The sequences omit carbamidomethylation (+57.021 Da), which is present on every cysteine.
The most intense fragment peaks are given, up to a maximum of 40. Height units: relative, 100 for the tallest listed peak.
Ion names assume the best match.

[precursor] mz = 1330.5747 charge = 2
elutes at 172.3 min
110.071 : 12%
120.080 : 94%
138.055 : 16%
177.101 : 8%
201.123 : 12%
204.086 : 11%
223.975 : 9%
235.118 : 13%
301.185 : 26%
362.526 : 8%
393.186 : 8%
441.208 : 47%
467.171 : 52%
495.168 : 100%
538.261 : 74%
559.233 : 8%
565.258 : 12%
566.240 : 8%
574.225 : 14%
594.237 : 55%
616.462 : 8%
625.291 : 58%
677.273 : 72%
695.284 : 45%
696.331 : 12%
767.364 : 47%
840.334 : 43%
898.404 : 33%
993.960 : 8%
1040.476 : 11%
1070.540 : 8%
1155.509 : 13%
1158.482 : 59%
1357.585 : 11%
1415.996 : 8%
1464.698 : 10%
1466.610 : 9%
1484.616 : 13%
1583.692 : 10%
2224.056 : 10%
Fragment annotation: 441.208: y4; 538.261: y5; 625.291: y6; 696.331: y7; 767.364: y8; 898.404: y9; 1040.476: y11; 1155.509: y12; 1484.616: y15; 1583.692: y16; 1466.610: y15-H2O; 1158.482: b10-NH3; 201.123: VT internal; 235.118: PH internal; 393.186: ASPH internal; 110.071: immonium H; 120.080: immonium F
Candidates, best first:
1) CFGFVTYSNVEEADAAMAASPHAVD as its M+1 isotope - high
Formula: C115H167N29O40S2
Calculated mass: 2658.1367 Da
Bond coverage: 10 of 24
Source protein: Heterogeneous nuclear ribonucleoprotein A0 (HNRNPA0, Q13151)
Order not shown by the fragments: C1-N9, E11-A13, H22-D25

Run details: The analysed material came from Homo sapiens. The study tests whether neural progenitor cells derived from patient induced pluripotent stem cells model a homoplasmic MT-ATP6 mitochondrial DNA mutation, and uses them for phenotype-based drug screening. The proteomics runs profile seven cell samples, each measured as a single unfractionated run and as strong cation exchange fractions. Fragmentation was done with HCD.